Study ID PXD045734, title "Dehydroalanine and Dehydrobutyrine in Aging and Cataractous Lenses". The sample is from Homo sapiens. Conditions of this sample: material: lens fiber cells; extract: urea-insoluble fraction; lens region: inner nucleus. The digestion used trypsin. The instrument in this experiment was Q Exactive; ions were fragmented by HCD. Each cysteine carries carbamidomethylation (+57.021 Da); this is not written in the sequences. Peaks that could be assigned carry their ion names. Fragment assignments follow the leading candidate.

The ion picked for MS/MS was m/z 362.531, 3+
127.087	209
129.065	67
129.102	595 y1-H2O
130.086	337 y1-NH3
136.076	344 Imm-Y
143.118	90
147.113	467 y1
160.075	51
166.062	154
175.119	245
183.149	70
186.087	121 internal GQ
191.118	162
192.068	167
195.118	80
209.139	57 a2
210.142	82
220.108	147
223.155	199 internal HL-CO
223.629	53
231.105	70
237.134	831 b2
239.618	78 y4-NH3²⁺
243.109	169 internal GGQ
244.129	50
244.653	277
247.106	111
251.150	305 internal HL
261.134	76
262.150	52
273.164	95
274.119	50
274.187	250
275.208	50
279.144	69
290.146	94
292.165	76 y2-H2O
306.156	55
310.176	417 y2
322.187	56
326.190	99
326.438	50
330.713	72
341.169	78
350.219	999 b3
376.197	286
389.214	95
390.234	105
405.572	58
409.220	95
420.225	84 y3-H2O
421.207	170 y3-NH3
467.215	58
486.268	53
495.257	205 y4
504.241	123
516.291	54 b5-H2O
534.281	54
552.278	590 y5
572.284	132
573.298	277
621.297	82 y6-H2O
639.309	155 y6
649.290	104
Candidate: VHLPSGGQYK - 0.99
Mods: none | Formula: C49H76N14O14 | Intensity explained: 58% | Bonds covered: 7 of 9 | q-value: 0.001 | Source protein: Gamma-crystallin S (CRYGS, P22914) | Taxon: Homo sapiens | Observed mass: 1084.571 Da | Order not shown by the fragments: V1-H2, G7-Q8